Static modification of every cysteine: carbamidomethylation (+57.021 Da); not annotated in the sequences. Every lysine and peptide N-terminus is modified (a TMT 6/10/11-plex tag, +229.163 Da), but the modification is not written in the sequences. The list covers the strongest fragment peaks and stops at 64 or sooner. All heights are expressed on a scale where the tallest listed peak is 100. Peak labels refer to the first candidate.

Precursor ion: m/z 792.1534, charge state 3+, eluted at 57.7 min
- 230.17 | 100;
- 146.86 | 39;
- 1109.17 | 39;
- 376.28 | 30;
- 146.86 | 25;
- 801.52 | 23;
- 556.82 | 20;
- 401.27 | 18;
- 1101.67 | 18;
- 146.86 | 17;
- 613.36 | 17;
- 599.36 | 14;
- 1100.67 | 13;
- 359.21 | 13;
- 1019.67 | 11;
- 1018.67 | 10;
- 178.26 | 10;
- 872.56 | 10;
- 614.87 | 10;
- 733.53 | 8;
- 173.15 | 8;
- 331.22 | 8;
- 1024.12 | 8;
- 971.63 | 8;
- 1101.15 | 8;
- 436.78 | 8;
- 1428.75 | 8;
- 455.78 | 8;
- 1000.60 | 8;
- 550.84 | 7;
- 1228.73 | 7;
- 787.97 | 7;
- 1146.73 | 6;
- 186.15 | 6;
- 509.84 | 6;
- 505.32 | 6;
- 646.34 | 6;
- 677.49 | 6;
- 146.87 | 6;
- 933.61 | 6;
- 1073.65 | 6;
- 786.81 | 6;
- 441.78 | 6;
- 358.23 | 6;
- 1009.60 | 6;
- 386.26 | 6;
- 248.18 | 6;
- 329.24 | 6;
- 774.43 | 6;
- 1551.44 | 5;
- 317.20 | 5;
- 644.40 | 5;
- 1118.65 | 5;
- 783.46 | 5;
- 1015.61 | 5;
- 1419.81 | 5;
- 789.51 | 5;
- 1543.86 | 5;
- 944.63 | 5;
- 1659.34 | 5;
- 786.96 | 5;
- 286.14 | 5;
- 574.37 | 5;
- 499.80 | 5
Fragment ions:
- 230.17: tag ion
- 286.14: int. DAV
- 329.24: b1
- 376.28: y1
- 401.27: b3²⁺
- 436.78: b4²⁺
- 509.84: y5²⁺
- 550.84: b6²⁺
- 614.87: b7²⁺
- 733.53: y2
- 801.52: b3
- 872.56: b4
- 971.63: b5
- 1018.67: y5
- 1019.67: y5 isotope
- 1100.67: b6
- 1146.73: y6
- 1228.73: b7
Suggested sequence: VKDAVEQQGEVKK (confident)
Chemical formula: C94[13C]16H188N22[15N]4O30
Monoisotopic mass: 2373.4403 Da
Precursor error: -0.8 ppm
Explained intensity: 40%
Bonds covered: 9 of 12
Order not shown by the fragments: K2-D3, G9-V11

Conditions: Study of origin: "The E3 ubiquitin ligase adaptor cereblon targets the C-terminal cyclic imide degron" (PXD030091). Organisms in this study: Homo sapiens and Bos taurus. Recorded for this sample: strain: HEK293T; material: cells. The digest was prepared with trypsin. Mass spectrometer: Orbitrap Fusion Lumos. Fragmentation method: HCD.